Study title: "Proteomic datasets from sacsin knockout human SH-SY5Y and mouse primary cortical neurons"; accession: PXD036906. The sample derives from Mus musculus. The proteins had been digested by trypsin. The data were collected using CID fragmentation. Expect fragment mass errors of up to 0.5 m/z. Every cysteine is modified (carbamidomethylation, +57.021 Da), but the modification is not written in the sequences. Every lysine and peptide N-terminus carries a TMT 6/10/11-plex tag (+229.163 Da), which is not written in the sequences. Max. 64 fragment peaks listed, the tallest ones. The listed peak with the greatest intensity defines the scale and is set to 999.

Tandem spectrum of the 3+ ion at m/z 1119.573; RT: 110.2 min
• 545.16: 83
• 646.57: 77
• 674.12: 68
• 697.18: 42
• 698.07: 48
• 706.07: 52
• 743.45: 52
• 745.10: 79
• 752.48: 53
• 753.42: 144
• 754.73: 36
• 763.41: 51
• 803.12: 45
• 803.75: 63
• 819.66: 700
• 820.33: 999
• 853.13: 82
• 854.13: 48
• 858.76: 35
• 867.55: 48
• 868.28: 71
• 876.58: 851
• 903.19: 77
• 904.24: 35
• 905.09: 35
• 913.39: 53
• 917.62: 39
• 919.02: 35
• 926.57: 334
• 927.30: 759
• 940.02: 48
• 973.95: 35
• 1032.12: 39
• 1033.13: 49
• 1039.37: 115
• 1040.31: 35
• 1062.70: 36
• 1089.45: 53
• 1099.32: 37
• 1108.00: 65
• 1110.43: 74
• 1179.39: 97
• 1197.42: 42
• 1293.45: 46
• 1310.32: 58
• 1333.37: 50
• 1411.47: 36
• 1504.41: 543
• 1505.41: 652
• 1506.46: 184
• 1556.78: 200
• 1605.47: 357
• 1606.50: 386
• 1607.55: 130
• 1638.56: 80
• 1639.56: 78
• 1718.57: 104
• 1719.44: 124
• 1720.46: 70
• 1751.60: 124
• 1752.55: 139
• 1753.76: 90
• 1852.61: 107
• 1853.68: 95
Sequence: SAYCAASVASLTNIITPDLFEGTAEWIAR [0.99]
Formula: C147[13C]4H235N36[15N]O47S | Monoisotopic mass: 3355.6961 Da | Bond coverage: 16 of 28 | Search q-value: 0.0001 | From protein: Protein farnesyltransferase subunit beta (Fntb, Q8K2I1) | Measured neutral mass: 3355.697 Da
Peaks accounted for:
- 545.16: y(4)
- 674.12: y(5)
- 745.10: y(6)
- 903.19: y(8)
- 1032.12: y(9)
- 1179.39: y(10)
- 1504.41: y(13)
- 1605.47: y(14)
- 803.12: y(14) 2+
- 1718.57: y(15)
- 853.13: b(6)
- 940.02: b(7)
- 1039.37: b(8)
- 1110.43: b(9)
- 1197.42: b(10)
- 1310.32: b(11)
- 1411.47: b(12)
- 1638.56: b(14)
- 820.33: b(14) 2+
- 1751.60: b(15)
- 876.58: b(15) 2+
- 1852.61: b(16)
- 927.30: b(16) 2+
- 1089.45: b(19) 2+
- 854.13: b(6) isotope
- 904.24: y(8) isotope
- 1040.31: b(8) isotope
- 1606.50: y(14) isotope
- 1639.56: b(14) isotope
- 1719.44: y(15) isotope
- 1752.55: b(15) isotope
- 1853.68: b(16) isotope